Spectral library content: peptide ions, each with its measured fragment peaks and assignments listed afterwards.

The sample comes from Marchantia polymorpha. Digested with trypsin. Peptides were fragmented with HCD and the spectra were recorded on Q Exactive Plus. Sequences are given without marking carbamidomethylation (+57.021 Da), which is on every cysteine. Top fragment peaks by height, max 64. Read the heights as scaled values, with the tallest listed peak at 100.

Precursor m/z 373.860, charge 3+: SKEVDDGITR
101.072 | 2%; 102.055 | 4% (imm. E); 104.053 | 4%; 115.086 | 3%
116.071 | 4%; 120.081 | 2%; 129.066 | 6%; 129.102 | 39%
130.087 | 3%; 136.075 | 4%; 138.587 | 3% (y2²⁺); 143.081 | 4%
143.117 | 10% (internal GI-CO); 147.112 | 10%; 152.070 | 2%; 158.092 | 6% (y1-NH3)
171.112 | 5% (internal GI); 175.105 | 2%; 175.119 | 30% (y1); 183.112 | 5%
195.129 | 3% (y3²⁺); 198.123 | 4% (b2-H2O); 199.180 | 3%; 199.623 | 3%
201.124 | 4%; 204.134 | 8%; 208.629 | 11%; 211.107 | 2%
216.134 | 14% (b2); 217.118 | 2%; 217.137 | 17%; 228.133 | 3%
231.061 | 3% (internal DD); 232.140 | 4%; 240.133 | 4%; 241.130 | 3%
258.154 | 3% (y2-H2O); 259.139 | 12% (y2-NH3); 274.188 | 3%; 276.166 | 100% (y2)
294.600 | 3%; 327.166 | 4% (b3-H2O); 337.150 | 3%; 345.177 | 9% (b3)
351.202 | 4%; 355.160 | 4%; 358.066 | 3%; 385.209 | 3%
389.251 | 16% (y3); 391.198 | 3%; 399.702 | 5%; 416.251 | 3% (a4)
440.261 | 3%; 444.243 | 9% (b4); 446.273 | 29% (y4); 460.205 | 3%
502.273 | 18%; 543.288 | 3% (y5-H2O); 559.275 | 7% (b5); 561.298 | 14% (y5)
587.265 | 2%; 615.356 | 4%; 647.312 | 2%; 731.315 | 4% (b7)
ID confidence: 99%

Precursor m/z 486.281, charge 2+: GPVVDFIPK
115.050 | 5%; 120.072 | 4%; 120.081 | 75% (imm. F); 127.077 | 3%
127.086 | 57% (a2); 129.102 | 20% (y1-H2O); 130.086 | 8% (y1-NH3); 131.081 | 5%
136.075 | 6%; 143.117 | 5%; 147.113 | 24% (y1); 155.081 | 83% (b2)
157.060 | 19%; 157.133 | 4%; 158.091 | 3%; 169.133 | 6% (internal PV-CO)
171.112 | 6%; 175.071 | 14%; 175.118 | 12%; 197.128 | 13% (internal PV)
201.123 | 4%; 203.065 | 19%; 226.154 | 29% (a3); 228.101 | 6%
233.164 | 4%; 235.107 | 7% (internal DF-CO); 242.149 | 12%; 244.165 | 100% (y2)
249.123 | 10%; 254.150 | 24% (b3); 260.196 | 7%; 263.102 | 5% (internal DF)
277.117 | 7%; 304.127 | 4%; 305.159 | 6%; 314.170 | 5% (internal VVD)
322.186 | 8%; 325.223 | 5%; 327.236 | 8%; 334.136 | 4%
350.134 | 3%; 355.233 | 4%; 357.249 | 4% (y3); 359.263 | 3%
362.170 | 17% (internal VDF); 433.243 | 4%; 435.272 | 6%; 457.770 | 7% (y8²⁺)
461.237 | 9% (internal VVDF); 475.256 | 7% (internal VDFI); 476.765 | 4%; 477.261 | 3%
492.221 | 3%; 492.292 | 50%; 500.346 | 5%; 504.316 | 4% (y4)
574.324 | 4%; 603.318 | 7%; 613.435 | 8%; 619.345 | 13% (y5)
621.334 | 26%; 718.411 | 32% (y6); 768.401 | 28%; 817.479 | 19% (y7)
ID confidence: 99%

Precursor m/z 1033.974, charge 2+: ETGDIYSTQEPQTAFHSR
100.850 | 13%; 109.391 | 11%; 129.737 | 11%; 140.947 | 14%
175.118 | 32% (y1); 181.597 | 13%; 204.085 | 17%; 211.622 | 13%
218.595 | 14%; 262.150 | 12% (y2); 267.037 | 12%; 267.108 | 12%
267.221 | 12%; 349.118 | 12%; 380.500 | 12%; 385.134 | 23% (b4-H2O)
399.209 | 28% (y3); 403.144 | 22% (b4); 473.764 | 13%; 475.023 | 14%
475.283 | 13%; 488.234 | 16%; 498.217 | 25% (b5-H2O); 546.276 | 22% (y4)
699.736 | 12%; 712.330 | 13%; 737.292 | 12%; 776.370 | 15%
798.348 | 17%; 833.401 | 14%; 849.899 | 79%; 901.431 | 35%
943.471 | 100% (y8); 986.529 | 16%; 987.513 | 23%; 1024.960 | 38% (p-H2O²⁺)
1068.642 | 14%; 1071.692 | 15%; 1072.509 | 20% (y9); 1200.540 | 15%
1301.642 | 23%; 1388.646 | 51% (y12); 1401.712 | 42%; 1551.691 | 43%
ID confidence: 99%